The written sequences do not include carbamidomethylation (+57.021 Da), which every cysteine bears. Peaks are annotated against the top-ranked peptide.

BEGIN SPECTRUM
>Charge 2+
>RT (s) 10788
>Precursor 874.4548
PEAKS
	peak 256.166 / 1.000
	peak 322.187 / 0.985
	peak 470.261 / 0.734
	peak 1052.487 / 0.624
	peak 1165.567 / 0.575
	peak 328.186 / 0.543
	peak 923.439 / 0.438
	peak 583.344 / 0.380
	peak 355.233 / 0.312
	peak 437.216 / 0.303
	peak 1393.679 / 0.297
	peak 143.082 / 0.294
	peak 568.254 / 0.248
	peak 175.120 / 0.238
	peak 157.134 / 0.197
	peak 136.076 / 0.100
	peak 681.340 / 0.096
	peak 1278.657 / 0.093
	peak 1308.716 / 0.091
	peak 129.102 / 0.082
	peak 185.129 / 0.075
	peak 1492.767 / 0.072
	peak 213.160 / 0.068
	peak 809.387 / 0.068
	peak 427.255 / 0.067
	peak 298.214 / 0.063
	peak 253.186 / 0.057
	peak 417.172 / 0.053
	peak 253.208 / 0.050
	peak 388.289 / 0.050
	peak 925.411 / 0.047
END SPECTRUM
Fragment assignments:
143.082 → b1
175.120 → y1
213.160 → int IV
256.166 → b2
322.187 → y2
328.186 → int IVD
355.233 → b3
437.216 → y3
470.261 → b4
568.254 → y4
583.344 → b5
681.340 → y5
809.387 → y6
923.439 → y7
1052.487 → y8
1165.567 → y9
1278.657 → y10
1393.679 → y11
1492.767 → y12
Rank 1: (carb)-VIVDILENQLMDFR
Confidence: 0.90
Alternative assignments: nothing close
Molecular formula: C77H126N20O24S
Error: -1.4 ppm
Intensity explained: 89%
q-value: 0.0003
Protein match: glutathione transferase (NEMVEDRAFT_v1g184426, A7S183)
Position in protein: 93-106
Species: Nematostella vectensis
Order not shown by the fragments: none

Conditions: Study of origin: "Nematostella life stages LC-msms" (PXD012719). Biological source: Nematostella vectensis. Cleavage enzyme: trypsin. Mass spectrometer: Q Exactive. Fragmentation method: HCD.